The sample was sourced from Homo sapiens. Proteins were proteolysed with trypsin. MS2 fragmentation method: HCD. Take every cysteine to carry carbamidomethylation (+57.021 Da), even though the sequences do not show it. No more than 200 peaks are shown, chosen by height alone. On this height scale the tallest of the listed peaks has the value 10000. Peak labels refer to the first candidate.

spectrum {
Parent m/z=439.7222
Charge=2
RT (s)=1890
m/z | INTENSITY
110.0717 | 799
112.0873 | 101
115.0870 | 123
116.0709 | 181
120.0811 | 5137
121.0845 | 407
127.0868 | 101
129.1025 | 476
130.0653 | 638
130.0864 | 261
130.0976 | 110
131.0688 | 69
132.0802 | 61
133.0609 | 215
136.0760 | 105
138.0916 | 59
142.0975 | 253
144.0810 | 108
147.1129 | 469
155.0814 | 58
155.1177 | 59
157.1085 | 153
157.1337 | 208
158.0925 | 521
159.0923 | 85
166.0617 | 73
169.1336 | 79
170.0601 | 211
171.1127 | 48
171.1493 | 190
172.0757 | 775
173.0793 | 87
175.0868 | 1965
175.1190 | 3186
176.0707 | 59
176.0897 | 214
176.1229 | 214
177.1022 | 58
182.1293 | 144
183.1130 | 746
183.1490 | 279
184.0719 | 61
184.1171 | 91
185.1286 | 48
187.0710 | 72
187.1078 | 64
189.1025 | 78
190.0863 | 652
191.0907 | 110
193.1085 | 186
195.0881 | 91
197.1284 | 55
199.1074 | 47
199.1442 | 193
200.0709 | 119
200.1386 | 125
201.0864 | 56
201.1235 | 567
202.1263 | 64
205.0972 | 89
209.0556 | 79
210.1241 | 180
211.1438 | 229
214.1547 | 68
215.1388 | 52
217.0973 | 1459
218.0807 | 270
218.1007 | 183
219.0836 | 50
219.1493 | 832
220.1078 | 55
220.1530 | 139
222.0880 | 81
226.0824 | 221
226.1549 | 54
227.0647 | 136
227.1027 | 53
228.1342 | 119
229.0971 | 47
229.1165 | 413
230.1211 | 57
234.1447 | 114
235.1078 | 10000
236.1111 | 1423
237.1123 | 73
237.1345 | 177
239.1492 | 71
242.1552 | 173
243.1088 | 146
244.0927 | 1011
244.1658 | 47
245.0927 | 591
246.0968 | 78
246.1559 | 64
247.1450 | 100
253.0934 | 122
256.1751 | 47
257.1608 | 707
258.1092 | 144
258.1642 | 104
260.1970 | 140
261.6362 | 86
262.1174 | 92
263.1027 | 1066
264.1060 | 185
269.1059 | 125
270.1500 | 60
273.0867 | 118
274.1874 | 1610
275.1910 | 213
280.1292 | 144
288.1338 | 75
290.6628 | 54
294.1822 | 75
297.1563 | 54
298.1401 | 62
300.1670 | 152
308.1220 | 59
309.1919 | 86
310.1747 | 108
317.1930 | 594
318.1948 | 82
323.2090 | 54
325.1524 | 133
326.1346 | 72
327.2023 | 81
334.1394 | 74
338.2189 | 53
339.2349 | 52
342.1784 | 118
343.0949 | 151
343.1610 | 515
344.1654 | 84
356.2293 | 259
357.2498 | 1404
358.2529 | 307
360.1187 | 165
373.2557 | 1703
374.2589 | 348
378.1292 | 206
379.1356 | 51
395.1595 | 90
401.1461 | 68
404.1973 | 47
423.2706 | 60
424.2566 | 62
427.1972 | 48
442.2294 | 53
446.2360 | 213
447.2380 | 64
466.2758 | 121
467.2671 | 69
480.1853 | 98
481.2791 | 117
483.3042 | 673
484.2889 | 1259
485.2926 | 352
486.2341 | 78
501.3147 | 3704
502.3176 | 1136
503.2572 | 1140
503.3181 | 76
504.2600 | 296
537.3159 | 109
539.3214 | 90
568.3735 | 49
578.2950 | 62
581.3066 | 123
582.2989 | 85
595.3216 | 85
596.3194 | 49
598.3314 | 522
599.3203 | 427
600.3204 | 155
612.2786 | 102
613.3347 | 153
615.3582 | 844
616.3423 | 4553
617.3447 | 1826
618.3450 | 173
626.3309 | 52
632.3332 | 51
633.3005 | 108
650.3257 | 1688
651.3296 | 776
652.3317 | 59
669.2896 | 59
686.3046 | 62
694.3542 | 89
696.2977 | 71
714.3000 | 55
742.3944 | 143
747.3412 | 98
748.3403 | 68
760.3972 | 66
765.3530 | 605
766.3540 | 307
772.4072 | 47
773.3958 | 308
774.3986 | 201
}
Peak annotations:
175.1190  y1
274.1874  y2
373.2557  y3
501.3147  y4
616.3423  y5
263.1027  b2
378.1292  b3
157.1085  y1-H2O
158.0925  y1-NH3
256.1751  y2-H2O
257.1608  y2-NH3
356.2293  y3-NH3
483.3042  y4-H2O
484.2889  y4-NH3
599.3203  y5-NH3
245.0927  b2-H2O
360.1187  b3-H2O
235.1078  a2
171.1493  int. VV-CO
199.1442  int. VV
200.1386  int. QV-CO
228.1342  int. QV
244.0927  int. N(+0.98)Q
327.2023  int. QVV
343.1610  int. N(+0.98)QV
442.2294  int. N(+0.98)QVV
112.0873  immonium R-NH3
120.0811  immonium F
121.0845  immonium F isotope
176.1229  y1 isotope
236.1111  a2 isotope
237.1123  a2 2nd isotope
246.0968  b2-H2O isotope
258.1642  y2-NH3 isotope
264.1060  b2 isotope
275.1910  y2 isotope
344.1654  int. N(+0.98)QV isotope
374.2589  y3 isotope
379.1356  b3 isotope
485.2926  y4-NH3 isotope
502.3176  y4 isotope
503.3181  y4 2nd isotope
600.3204  y5-NH3 isotope
617.3447  y5 isotope
618.3450  y5 2nd isotope
Candidate: DFN(+0.98)QVVR
Certainty: 99%
Mods: deamidation on N3 | Theoretical neutral mass: 877.4294 Da | Precursor mass error: +0.5 ppm | Explained intensity: 59% | Bonds covered: 5 of 6 | Source protein: Mitogen-activated protein kinase kinase kinase kinase 3 (MAP4K3, Q8IVH8)